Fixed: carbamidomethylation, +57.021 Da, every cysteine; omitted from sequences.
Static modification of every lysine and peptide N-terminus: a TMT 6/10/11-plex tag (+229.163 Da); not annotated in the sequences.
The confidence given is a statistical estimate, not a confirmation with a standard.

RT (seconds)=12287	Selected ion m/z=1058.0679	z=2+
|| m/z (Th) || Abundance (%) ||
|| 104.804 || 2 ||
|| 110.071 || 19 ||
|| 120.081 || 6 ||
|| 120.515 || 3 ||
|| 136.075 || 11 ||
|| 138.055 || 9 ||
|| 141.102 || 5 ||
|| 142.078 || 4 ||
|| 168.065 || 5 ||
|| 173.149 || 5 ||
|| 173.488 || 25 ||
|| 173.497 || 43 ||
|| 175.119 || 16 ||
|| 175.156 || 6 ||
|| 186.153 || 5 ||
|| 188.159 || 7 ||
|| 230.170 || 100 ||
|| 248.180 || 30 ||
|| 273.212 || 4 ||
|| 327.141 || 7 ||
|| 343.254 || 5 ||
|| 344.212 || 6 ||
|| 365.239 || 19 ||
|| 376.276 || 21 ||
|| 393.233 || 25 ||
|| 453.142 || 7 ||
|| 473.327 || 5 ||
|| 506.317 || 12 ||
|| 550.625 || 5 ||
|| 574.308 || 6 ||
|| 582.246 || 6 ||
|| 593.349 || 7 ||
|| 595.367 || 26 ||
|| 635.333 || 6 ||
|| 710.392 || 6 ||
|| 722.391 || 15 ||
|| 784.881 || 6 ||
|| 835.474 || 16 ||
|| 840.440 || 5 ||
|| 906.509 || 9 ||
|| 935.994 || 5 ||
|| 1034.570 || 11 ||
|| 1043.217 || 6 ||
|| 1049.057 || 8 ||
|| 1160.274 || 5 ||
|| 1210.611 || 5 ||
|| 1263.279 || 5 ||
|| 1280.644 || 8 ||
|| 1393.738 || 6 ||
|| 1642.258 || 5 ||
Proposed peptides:
- YLSELAQLEEDVHLAR (near certain)
Chemical formula: C91[13C]4H152N23[15N]O30
Calculated mass: 2114.1211 Da
Precursor error: +0.1 ppm
Intensity explained: 52%
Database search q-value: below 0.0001
Order taken from the database: L8-E10, V12-A15
Identified fragments: 110.071: immonium H, 136.075: immonium Y, 175.119: y1, 230.170: cleaved tag, 365.239: a1, 393.233: b1, 506.317: b2, 593.349: b3, 595.367: y5, 710.392: y6, 722.391: b4, 835.474: b5, 906.509: b6, 1034.570: b7, 1049.057: precursor-H2O^2, 1393.738: y12

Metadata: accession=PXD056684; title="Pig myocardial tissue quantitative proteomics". The specimen is from Sus scrofa domesticus. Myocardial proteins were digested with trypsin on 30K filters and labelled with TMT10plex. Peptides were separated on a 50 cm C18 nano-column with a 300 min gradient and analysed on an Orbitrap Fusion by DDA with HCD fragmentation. The sample: strain: Large White; material: myocardial tissue. Proteolytic enzyme: trypsin. Acquisition details: instrument Orbitrap Fusion, fragmentation HCD.